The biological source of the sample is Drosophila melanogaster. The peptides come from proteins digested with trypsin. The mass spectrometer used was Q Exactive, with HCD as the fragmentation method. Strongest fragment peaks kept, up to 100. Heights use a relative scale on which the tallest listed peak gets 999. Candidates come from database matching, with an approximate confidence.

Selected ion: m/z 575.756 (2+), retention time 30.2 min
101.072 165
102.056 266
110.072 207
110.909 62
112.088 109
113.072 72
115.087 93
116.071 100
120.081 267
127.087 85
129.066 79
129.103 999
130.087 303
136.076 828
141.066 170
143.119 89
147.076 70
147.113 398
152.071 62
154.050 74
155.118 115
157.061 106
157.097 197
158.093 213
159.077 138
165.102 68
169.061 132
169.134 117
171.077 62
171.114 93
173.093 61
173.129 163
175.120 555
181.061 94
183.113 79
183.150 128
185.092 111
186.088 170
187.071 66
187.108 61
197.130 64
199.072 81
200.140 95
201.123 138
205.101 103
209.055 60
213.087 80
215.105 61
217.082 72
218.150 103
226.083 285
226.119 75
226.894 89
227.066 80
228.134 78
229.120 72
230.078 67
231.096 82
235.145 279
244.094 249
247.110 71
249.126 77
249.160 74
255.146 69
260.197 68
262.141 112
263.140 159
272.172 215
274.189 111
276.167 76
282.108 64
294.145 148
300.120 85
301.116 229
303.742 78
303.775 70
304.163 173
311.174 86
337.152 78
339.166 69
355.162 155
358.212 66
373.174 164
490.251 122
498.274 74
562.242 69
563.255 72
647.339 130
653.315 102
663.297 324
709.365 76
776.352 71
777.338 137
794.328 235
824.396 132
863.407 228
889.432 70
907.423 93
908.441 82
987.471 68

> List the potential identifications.
ENLMTEEER
Confidence in the match: 0.99

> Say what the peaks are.
175.120 y1 +R; 304.163 y2 +E; 663.297 y5 +TEE; 907.423 y7 +LM; 244.094 b2 +EN; 158.093 y1-NH3; 226.083 b2-H2O; 227.066 b2-NH3; 339.166 b3-H2O; 102.056 a1; 112.088 immonium R-NH3

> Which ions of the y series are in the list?
y1, y2, y5 and y7.

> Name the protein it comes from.
Ran-binding proteins 9/10 homolog (RanBPM, Q4Z8K6), residues 868 to 876 (shared; other genes: 2).

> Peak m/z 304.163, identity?
You are looking at y2 at m/z 304.163, which corresponds to the last 2 residues (ER), charge 1+.

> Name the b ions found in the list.
b2.